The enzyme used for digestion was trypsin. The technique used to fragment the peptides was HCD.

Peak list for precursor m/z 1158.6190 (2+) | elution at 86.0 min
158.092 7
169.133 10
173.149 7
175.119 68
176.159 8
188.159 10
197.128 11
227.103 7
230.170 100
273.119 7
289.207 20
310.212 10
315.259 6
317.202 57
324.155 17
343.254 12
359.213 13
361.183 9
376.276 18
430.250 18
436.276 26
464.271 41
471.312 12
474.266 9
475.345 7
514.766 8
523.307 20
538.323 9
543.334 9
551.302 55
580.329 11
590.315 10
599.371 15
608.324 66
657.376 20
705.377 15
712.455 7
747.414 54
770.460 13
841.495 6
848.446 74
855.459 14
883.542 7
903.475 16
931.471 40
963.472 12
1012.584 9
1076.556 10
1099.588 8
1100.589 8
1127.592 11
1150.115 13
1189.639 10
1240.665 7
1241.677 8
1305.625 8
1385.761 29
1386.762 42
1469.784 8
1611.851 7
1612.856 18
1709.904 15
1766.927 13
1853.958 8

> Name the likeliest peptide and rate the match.
[+229.1629]-SFSGPPEPVLLDSSSILADR
Est. probability: 0.99

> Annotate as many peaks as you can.
158.092 y1-17, 169.133 internal PV-28, 175.119 y1, 197.128 internal PV, 227.103 internal PE, 230.170 whole tag, 273.119 y2-17, 289.207 a1, 310.212 internal PVL, 317.202 b1, 324.155 internal PPE, 361.183 y3, 436.276 a2, 464.271 b2, 474.266 y4, 523.307 a3, 538.323 internal PVLLD, 551.302 b3, 580.329 a4, 590.315 b4-18, 608.324 b4, 705.377 b5, 848.446 y8, 903.475 a7, 931.471 b7, 963.472 y9, 1076.556 y10, 1127.592 b9, 1189.639 y11, 1240.665 b10, 1241.677 b10 isotope, 1385.761 y13, 1386.762 y13 isotope, 1611.851 y15

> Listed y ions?
y1, y3, y4, y8, y9, y10, y11, y13 and y15.